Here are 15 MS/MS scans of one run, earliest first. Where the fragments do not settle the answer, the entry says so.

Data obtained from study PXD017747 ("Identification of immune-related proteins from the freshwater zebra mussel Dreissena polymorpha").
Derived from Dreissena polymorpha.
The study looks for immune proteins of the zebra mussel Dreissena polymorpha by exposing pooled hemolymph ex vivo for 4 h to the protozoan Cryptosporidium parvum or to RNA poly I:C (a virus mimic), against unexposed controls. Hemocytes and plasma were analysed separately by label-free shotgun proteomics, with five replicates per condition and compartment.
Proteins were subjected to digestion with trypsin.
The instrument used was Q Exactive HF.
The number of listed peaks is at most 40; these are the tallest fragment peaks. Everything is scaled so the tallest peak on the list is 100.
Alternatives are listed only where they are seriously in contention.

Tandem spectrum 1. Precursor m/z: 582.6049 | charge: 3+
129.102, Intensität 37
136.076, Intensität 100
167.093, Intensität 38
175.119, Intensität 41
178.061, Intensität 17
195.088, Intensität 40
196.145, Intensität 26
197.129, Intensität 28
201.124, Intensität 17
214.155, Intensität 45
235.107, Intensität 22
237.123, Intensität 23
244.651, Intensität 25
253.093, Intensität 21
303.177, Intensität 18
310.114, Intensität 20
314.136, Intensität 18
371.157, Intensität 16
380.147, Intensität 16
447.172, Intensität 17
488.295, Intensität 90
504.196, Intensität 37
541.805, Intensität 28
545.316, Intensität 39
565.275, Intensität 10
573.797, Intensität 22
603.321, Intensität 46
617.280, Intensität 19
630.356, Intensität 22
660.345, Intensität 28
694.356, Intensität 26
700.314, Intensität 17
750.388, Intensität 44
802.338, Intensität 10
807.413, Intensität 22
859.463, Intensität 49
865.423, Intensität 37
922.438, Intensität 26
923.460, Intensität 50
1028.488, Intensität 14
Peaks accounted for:
175.119,y1
303.177,y2
488.295,y4
244.651,y4++
603.321,y5
750.388,y6
865.423,y7
1028.488,y8
565.275,y9++
195.088,b2
504.196,b4
617.280,b5
371.157,b3-H2O
700.314,b6-H2O
167.093,a2
310.114,int(H(+57.02)D)
380.147,int(TYD)
447.172,int(HH(+57.02)D)
136.076,imm(Y)
Putative peptide: GHH(+57.02)DITYDFDGKQR
Posterior probability: 65%
Close rivals: n/a

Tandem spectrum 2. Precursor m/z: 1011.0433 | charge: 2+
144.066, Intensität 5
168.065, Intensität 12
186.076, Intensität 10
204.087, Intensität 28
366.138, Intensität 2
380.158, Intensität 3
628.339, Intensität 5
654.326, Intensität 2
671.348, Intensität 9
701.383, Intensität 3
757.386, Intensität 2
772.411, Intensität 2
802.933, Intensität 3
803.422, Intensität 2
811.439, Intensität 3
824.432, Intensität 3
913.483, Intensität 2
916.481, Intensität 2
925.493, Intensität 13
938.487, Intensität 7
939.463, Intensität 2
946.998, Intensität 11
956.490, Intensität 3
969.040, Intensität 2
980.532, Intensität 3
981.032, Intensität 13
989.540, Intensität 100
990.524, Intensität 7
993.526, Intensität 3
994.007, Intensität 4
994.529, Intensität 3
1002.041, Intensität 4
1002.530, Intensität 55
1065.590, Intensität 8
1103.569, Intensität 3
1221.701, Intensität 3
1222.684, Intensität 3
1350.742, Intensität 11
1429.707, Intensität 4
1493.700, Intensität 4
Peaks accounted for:
701.383,y6
772.411,y7
1065.590,y10
1221.701,y11
1350.742,y12
811.439,y14++
671.348,b5
956.490,b7
824.432,b14++
802.933,y14-NH3++
654.326,b5-NH3
938.487,b7-H2O
939.463,b7-NH3
1002.041,precursor-H2O++
1002.530,precursor-NH3++
Putative peptide: (+43.01)-VKERDERPPVAPTEQVK
Posterior probability: 25%
Close rivals: VK(+43.01)ERDERPPVAPTEQVK 15%
The doubt is over which residue is modified.

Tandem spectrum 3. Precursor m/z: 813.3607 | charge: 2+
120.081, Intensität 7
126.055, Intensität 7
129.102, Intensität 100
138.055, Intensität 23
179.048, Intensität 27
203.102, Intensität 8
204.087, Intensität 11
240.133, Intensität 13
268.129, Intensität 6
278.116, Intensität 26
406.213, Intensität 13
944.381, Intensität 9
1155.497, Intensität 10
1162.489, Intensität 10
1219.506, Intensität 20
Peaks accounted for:
179.048,y1
278.116,y2
406.213,y3
1162.489,y9
203.102,b2
944.381,b8
1219.506,b10
120.081,imm(F)
Putative peptide: TTM(+15.99)INHDDFQKVC(+57.02) as its M+1 isotope
Posterior probability: 98%
Close rivals: n/a

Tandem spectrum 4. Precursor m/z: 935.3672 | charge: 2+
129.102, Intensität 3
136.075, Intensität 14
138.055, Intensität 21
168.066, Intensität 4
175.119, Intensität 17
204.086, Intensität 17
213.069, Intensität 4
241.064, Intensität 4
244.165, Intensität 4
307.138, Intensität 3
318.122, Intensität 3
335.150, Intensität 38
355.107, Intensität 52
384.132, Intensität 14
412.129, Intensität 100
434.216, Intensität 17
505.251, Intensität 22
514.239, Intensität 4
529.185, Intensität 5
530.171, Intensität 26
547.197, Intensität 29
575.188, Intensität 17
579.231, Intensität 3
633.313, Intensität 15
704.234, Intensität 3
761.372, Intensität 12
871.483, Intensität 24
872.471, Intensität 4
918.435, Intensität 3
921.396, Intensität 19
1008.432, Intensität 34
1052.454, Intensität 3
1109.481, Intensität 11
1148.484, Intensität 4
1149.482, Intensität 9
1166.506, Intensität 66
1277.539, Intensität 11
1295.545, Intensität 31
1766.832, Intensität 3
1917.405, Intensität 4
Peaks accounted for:
175.119,y1
335.150,y2
434.216,y3
505.251,y4
633.313,y5
761.372,y6
921.396,y7
1008.432,y8
1109.481,y9
1166.506,y10
1295.545,y11
241.064,b2
355.107,b3
412.129,b4
575.188,b5
704.234,b6
318.122,y2-NH3
1148.484,y10-H2O
1149.482,y10-NH3
1277.539,y11-H2O
213.069,a2
384.132,a4
547.197,a5
136.075,imm(Y)
Putative peptide: C(+39.99)PNGYEGTSC(+57.02)QQAVC(+57.02)R
Posterior probability: 75%
Close rivals: n/a

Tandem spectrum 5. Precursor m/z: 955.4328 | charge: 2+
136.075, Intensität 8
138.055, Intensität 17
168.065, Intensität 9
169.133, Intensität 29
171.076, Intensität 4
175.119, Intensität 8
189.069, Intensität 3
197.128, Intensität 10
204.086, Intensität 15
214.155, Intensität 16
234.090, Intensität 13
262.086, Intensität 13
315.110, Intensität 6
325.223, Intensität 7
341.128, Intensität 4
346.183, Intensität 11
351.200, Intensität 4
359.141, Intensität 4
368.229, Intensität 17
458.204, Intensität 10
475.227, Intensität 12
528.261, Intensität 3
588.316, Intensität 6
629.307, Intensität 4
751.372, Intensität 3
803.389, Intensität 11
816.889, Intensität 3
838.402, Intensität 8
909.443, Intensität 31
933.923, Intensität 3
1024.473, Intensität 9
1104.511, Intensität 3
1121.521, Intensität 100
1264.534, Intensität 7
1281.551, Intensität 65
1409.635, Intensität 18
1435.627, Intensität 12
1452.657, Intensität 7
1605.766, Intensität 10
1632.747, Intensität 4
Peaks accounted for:
175.119,y1
346.183,y3
475.227,y4
588.316,y5
751.372,y6
838.402,y7
909.443,y8
1024.473,y9
1121.521,y10
1281.551,y11
1452.657,y12
262.086,b2
359.141,b3
458.204,b4
629.307,b5
1435.627,b12
1104.511,y10-NH3
1264.534,y11-NH3
341.128,b3-H2O
234.090,a2
169.133,int(PV-CO)
197.128,int(PV)
368.229,int(PVK(+43.01))
528.261,int(PVK(+43.01)C(+57.02))
136.075,imm(Y)
Putative peptide: C(+57.02)TPVK(+43.01)C(+57.02)PDASYIENGR
Posterior probability: 90%
Close rivals: n/a

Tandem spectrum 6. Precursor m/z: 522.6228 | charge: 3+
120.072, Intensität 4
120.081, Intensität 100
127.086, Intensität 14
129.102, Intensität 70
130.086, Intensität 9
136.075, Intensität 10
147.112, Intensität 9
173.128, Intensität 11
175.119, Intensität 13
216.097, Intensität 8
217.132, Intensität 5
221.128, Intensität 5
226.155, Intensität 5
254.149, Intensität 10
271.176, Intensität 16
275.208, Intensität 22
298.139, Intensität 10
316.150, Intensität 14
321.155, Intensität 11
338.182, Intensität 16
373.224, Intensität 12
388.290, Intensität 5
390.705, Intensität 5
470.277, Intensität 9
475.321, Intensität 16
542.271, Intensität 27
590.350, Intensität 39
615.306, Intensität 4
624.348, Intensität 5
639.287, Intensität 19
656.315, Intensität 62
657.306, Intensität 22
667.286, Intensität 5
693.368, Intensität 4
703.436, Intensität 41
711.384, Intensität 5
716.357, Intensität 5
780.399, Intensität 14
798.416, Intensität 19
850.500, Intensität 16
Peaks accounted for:
147.112,y1
275.208,y2
388.290,y3
475.321,y4
590.350,y5
703.436,y6
850.500,y7
271.176,b2
615.306,b5
716.357,b6
129.102,y1-H2O
130.086,y1-NH3
254.149,b2-NH3
127.086,b2-H2O++
216.097,int(TN)
298.139,int(IDS-H2O)
316.150,int(IDS)
120.081,imm(F)
Putative peptide: VK(+43.01)ETNTFIDSLKK
Posterior probability: 45%
Close rivals: (+43.01)-VKETNTFIDSLKK 40%
The doubt is over which residue is modified.

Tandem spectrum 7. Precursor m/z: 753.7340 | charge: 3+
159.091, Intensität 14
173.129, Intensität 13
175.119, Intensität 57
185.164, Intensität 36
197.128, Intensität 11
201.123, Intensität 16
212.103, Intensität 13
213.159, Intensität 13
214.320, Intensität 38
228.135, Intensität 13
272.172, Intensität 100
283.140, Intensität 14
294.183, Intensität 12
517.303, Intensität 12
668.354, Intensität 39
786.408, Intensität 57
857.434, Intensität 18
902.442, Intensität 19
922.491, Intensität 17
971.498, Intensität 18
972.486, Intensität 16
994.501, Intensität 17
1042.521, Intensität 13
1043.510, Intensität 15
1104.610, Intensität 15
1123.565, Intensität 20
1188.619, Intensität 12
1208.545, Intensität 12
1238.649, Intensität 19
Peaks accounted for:
175.119,y1
517.303,y4
786.408,y7
857.434,y8
971.498,y9
1042.521,y10
1238.649,y12
668.354,y13++
213.159,b2
922.491,b9
1123.565,y11-H2O
185.164,a2
197.128,int(PV)
212.103,int(PN)
228.135,int(VQ)
283.140,int(PNA)
294.183,int(PPV)
Putative peptide: IVVQAEPNAPPVANAGPDQTIR as its M+2 isotope
Posterior probability: 60%
Close rivals: IVVQAEPN(+0.98)APPVANAGPDQTIR as its M+1 isotope 20%; IVVQ(+0.98)AEPNAPPVANAGPDQTIR as its M+1 isotope 5%
The 1 Da shift has two readings: isotope or deamidation.

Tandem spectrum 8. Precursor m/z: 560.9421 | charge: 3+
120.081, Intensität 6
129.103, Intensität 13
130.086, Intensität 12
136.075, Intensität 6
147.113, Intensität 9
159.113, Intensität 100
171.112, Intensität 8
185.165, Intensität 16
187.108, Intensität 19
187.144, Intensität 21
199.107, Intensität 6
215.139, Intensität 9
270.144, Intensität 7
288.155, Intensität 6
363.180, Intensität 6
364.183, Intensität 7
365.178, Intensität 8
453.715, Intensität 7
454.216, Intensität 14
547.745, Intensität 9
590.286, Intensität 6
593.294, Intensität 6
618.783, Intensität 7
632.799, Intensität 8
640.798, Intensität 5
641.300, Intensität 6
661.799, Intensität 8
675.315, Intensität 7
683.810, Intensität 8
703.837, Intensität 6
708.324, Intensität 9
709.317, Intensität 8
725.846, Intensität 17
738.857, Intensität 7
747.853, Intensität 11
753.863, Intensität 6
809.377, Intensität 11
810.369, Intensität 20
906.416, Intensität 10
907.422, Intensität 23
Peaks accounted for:
147.113,y1
640.798,y11++
747.853,y13++
187.108,b2
288.155,b3
129.103,y1-H2O
130.086,y1-NH3
738.857,y13-H2O++
270.144,b3-H2O
159.113,a2
641.300,y11++ 13C
Putative peptide: SVTLLGENNQITPEK with a calcium ion in place of two protons (+37.947 Da) (unlocalised)
Posterior probability: 40%
Close rivals: n/a

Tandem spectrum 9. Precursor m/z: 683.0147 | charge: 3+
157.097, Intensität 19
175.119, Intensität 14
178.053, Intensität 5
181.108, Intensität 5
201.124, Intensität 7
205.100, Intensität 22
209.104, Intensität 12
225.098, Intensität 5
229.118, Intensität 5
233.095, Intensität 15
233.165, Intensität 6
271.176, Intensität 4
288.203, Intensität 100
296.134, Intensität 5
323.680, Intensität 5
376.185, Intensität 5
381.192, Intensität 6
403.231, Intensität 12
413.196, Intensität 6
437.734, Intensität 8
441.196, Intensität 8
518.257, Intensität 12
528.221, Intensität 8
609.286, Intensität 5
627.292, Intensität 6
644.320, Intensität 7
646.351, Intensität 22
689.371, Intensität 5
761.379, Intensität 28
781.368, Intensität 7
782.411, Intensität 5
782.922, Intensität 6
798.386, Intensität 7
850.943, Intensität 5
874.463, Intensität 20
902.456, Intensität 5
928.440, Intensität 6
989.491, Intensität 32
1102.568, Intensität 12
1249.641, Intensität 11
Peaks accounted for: nothing assigned
Putative peptide: not identified

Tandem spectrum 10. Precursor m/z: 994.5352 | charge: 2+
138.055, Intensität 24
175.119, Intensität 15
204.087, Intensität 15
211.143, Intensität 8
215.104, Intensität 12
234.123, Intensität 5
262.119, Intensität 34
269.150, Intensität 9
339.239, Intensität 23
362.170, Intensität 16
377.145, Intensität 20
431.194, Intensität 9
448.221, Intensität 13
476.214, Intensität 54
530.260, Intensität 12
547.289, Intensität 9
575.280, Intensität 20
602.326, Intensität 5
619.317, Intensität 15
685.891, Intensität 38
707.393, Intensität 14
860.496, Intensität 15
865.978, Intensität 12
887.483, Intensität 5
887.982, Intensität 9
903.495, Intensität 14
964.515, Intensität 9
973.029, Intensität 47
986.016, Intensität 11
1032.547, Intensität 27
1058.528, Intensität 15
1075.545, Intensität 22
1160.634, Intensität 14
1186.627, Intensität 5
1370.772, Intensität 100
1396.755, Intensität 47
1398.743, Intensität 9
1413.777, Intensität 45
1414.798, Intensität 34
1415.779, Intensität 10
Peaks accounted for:
175.119,y1
619.317,y5
860.496,y7
1032.547,y9
602.326,y10++
1413.777,y12
707.393,y12++
887.483,y15++
215.104,b2
362.170,b3
476.214,b4
575.280,b5
1186.627,y10-NH3
1396.755,y12-NH3
448.221,a4
547.289,a5
986.016,precursor-NH3++
377.145,int(DFN)
887.982,y15++ 13C
Putative peptide: VDFNVPLK(+43.01)GDKITNTQR
Posterior probability: 45%
Close rivals: VDFNVPLKGDK(+43.01)ITNTQR 40%
The doubt is over which residue is modified.

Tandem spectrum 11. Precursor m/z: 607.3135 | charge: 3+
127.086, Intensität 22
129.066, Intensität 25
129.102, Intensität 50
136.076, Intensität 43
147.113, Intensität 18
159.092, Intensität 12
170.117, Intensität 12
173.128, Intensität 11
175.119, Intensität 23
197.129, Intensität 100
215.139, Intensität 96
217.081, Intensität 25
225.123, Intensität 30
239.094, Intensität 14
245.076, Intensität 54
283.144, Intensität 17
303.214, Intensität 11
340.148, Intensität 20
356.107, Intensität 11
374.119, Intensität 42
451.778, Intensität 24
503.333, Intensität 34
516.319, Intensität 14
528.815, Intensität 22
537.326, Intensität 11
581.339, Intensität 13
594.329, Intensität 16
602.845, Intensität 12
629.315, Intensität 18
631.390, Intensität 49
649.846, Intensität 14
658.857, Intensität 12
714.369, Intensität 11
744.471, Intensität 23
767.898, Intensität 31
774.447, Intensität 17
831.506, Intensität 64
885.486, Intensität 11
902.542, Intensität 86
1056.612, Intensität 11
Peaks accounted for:
147.113,y1
303.214,y2
503.333,y4
631.390,y5
744.471,y6
831.506,y7
902.542,y8
451.778,y8++
537.326,y9++
602.845,y10++
129.102,y1-H2O
1056.612,y9-NH3
528.815,y9-NH3++
594.329,y10-NH3++
658.857,y11-NH3++
225.123,b2-H2O
340.148,b3-H2O
215.139,a2
217.081,int(DE-CO)
245.076,int(DE)
356.107,int(DEE-H2O)
374.119,int(DEE)
Putative peptide: EIDEEMK(+43.01)ASLQSLRK
Posterior probability: 90%
Close rivals: n/a

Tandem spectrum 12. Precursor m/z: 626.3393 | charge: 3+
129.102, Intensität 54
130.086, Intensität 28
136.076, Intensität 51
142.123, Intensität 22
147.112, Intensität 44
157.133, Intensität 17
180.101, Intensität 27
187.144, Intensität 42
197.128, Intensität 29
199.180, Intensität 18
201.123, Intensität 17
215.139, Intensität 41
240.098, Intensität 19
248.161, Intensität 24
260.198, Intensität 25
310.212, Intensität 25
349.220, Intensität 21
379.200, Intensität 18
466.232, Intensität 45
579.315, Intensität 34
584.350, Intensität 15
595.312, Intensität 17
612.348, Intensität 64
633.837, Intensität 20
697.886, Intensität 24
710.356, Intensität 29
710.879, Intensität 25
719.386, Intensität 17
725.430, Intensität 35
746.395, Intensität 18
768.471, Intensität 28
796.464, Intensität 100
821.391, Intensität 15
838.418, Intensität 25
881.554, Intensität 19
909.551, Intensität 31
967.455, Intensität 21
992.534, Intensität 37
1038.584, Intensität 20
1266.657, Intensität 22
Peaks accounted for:
147.112,y1
710.356,y5
838.418,y6
967.455,y7
909.551,b8
1038.584,b9
129.102,y1-H2O
130.086,y1-NH3
821.391,y6-NH3
Putative peptide: NLELLNLVEQC(+57.02)FQKK as its M+1 isotope
Posterior probability: 75%
Close rivals: n/a

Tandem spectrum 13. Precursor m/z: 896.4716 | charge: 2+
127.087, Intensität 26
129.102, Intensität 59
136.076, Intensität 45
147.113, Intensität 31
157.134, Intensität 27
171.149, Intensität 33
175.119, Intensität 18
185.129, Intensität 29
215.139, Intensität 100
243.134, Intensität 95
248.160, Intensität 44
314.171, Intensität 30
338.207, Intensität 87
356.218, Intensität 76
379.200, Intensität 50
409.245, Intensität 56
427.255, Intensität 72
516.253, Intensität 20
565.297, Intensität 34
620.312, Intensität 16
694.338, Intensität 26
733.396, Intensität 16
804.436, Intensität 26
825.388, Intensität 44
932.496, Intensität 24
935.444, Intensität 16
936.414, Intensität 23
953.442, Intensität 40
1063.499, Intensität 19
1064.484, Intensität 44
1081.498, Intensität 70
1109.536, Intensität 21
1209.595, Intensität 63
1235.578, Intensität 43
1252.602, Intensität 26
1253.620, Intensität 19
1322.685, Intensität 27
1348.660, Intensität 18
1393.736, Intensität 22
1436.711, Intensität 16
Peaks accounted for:
147.113,y1
248.160,y2
379.200,y3
565.297,y5
694.338,y6
825.388,y7
953.442,y8
1081.498,y9
1252.602,y10
1436.711,y12
243.134,b2
356.218,b3
427.255,b4
129.102,y1-H2O
936.414,y8-NH3
1063.499,y9-H2O
1064.484,y9-NH3
1235.578,y10-NH3
1348.660,y11-NH3
338.207,b3-H2O
409.245,b4-H2O
215.139,a2
157.134,int(LA-CO)
185.129,int(LA)
Putative peptide: EILAIK(+43.01)QQMESVMTK
Posterior probability: 90%
Close rivals: n/a

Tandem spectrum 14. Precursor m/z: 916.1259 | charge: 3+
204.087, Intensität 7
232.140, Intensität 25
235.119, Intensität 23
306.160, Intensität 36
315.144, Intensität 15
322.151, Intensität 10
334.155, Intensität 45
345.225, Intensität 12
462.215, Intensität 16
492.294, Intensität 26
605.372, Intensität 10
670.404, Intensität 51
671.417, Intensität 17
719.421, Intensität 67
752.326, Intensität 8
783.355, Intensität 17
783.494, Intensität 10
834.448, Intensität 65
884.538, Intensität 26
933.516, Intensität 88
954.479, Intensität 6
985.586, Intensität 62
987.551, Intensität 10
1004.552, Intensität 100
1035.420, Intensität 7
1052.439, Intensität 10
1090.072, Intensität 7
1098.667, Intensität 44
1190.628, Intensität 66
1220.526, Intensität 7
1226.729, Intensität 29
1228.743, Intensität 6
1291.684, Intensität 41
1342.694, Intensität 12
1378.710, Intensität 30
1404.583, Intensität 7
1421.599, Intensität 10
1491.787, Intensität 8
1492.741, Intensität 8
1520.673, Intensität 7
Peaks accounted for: nothing assigned
Putative peptide: no peptide assigned

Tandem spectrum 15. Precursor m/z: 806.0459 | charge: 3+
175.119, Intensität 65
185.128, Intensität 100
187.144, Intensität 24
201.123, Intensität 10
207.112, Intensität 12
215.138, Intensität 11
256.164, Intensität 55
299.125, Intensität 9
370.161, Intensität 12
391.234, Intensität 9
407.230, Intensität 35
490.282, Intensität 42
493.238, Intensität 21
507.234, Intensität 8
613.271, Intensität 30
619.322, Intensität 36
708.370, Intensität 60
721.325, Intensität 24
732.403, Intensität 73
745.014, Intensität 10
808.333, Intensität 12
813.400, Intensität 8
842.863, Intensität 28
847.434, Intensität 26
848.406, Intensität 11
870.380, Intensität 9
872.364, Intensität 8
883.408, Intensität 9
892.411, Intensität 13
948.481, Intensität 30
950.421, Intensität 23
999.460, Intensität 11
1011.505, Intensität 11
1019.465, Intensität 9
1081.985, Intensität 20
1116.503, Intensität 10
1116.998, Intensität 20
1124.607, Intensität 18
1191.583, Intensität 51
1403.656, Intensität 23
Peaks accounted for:
175.119,y1
490.282,y4
619.322,y5
732.403,y6
847.434,y7
948.481,y8
1191.583,y10
892.411,y15++
999.460,y17++
1116.503,y19++
185.128,b2
256.164,b3
883.408,y15-H2O++
187.144,int(TL-CO)
215.138,int(TL)
1116.998,y19++ 13C
Putative peptide: ALAYVDTLQPDGWTDIEMALR with a potassium ion in place of a proton (+37.956 Da); the site is not settled
Posterior probability: 90%
Close rivals: n/a